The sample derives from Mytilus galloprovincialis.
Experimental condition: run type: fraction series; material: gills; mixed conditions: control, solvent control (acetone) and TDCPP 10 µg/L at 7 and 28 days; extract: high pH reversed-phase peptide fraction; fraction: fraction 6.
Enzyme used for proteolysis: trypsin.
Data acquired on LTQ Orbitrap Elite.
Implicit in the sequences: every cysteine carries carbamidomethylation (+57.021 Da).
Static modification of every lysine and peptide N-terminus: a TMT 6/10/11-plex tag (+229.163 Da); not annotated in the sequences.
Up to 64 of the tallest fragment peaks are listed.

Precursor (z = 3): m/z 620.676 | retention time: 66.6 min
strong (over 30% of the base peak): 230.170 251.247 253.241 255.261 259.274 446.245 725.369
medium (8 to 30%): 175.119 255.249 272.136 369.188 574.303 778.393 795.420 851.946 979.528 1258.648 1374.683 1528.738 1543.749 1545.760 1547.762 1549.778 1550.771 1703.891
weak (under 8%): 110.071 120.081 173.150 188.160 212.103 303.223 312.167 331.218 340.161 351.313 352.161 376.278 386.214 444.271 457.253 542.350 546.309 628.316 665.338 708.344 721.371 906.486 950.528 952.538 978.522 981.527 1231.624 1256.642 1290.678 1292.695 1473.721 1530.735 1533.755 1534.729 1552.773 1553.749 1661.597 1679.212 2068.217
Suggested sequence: TDQFGKPGGGAPNR
Conf.: high
Mods: only the fixed ones
Elemental formula: C75[13C]8H132N22[15N]2O24
Theoretical neutral mass: 1859.0055 Da
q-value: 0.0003
Source protein: Uncharacterized protein (MGAL_10B080878, A0A8B6C591)
Fragment ions:
F immonium 120.081
y1 175.119
int. PGG 212.103
intact tag 230.170
y2-NH3 272.136
a1 303.223
b1 331.218
int. GAPN 340.161
y3-NH3 369.188
y3 386.214
b2 446.245
y4 457.253
a3 546.309
b3 574.303
y7 628.316
y8-NH3 708.344
b4 721.371
y8 725.369
b5 778.393